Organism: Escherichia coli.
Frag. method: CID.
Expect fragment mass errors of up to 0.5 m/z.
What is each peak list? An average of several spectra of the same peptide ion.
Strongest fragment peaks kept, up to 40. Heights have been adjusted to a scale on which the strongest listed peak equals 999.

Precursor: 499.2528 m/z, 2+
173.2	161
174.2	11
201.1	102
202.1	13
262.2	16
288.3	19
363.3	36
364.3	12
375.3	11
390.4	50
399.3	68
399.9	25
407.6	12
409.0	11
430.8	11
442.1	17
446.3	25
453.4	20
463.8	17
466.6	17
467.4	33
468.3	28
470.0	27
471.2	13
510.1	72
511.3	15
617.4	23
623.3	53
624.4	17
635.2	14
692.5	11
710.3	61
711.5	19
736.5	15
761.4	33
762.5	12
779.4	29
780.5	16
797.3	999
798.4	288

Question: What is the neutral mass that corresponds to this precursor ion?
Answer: From (m/z − 1.00728) × 2 we get 996.491 Da.

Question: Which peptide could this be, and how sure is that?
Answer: TVSSIM(ox)TSR
Match confidence: very high

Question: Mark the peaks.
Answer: 797.3 is y7+ | 798.4 is y7+ M+1 | 173.2 is a2+ | 201.1 is b2+ | 510.1 is y4+ | 399.3 is y7++ | 710.3 is y6+ | 623.3 is y5+ | 363.3 is y3+ | 779.4 is y7-H2O+ | 617.4 is b6-H2O+ | 624.4 is y5+ M+1 | 780.5 is y7-H2O+ M+1 | 511.3 is y4+ M+1 | 364.3 is y3+ M+1

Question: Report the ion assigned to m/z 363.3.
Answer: m/z 363.3 = y3+; the last 3 residues (TSR), charge 1+.

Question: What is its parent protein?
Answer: UPF0053 protein YegH (yegH, P76389), residues 301 to 309.

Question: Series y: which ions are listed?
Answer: y3, y4, y5, y6 and y7.